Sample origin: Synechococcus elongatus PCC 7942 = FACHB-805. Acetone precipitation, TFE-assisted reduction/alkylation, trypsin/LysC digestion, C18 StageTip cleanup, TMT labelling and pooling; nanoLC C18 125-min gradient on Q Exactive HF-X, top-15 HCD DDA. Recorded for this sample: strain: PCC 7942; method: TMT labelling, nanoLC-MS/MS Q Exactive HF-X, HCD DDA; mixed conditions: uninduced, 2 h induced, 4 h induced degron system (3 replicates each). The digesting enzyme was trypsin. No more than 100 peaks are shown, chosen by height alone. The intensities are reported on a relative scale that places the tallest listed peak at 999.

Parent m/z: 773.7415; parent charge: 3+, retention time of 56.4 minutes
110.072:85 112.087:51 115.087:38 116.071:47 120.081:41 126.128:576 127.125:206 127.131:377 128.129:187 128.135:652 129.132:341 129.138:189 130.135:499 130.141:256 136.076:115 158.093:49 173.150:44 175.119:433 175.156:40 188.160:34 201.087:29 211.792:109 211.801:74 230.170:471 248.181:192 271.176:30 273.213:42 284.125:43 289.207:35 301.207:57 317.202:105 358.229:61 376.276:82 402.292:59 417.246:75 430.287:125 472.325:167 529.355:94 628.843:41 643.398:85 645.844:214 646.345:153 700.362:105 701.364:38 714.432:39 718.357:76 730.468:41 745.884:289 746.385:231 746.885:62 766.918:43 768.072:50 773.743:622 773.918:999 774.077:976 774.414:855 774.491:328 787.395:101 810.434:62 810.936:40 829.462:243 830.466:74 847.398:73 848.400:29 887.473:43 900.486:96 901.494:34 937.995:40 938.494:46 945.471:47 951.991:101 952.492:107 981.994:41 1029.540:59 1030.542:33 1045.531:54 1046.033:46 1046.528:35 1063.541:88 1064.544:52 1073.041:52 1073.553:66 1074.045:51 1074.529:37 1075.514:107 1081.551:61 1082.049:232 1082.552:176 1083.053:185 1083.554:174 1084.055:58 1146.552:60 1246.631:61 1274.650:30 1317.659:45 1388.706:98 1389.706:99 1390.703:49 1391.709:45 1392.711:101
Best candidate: [+229.1629]-SIVNADAEARYLSPGELER
Chance of being right: 99%
Close rivals: nothing close
Modified residues: a TMT 6/10/11-plex tag on the N-terminus | Chemical formula: C97[13C]4H164N27[15N]O34 | Calculated monoisotopic mass: 2318.2069 Da | Error: -1.8 ppm | Explained intensity: 67% | From protein: Allophycocyanin alpha chain (apcA, P06112) | Protein positions: 7-25 | Precursor neutral mass: 2318.203 Da | Stretches of unproven order: A7-E8, A9-R10, Y11-L12, P14-G15, L17-E18
Peak assignments:
774.077 p³⁺ isotope
774.414 p³⁺ 2nd isotope
128.135 reporter ion
773.743 p³⁺
126.128 reporter ion
130.135 reporter ion
230.170 cleaved tag
175.119 y1
127.131 reporter ion
129.132 reporter ion
745.884 y13²⁺
130.141 reporter ion
829.462 b6
746.385 y13²⁺ isotope
645.844 y11²⁺
127.125 reporter ion
129.138 reporter ion
128.129 reporter ion
646.345 y11²⁺ isotope
430.287 b2
136.076 Imm-Y
952.492 b16²⁺ isotope
700.362 y6
317.202 b1
787.395 y7
951.991 b16²⁺
529.355 b3
1063.541 y9
643.398 b4
417.246 y3
830.466 b6 isotope
810.434 b13²⁺
746.885 y13²⁺ 2nd isotope
402.292 a2
1029.540 b8
1045.531 y9-H2O
1064.544 y9 isotope
112.087 Imm-R-NH3
768.072 p-NH3³⁺
158.093 y1-NH3
945.471 y17²⁺
766.918 b12²⁺
284.125 internal PGE
887.473 b15²⁺
628.843 b10²⁺
810.936 b13²⁺ isotope
714.432 b5
701.364 y6 isotope
289.207 a1
1046.528 y9-H2O isotope
1030.542 b8 isotope
201.087 internal AE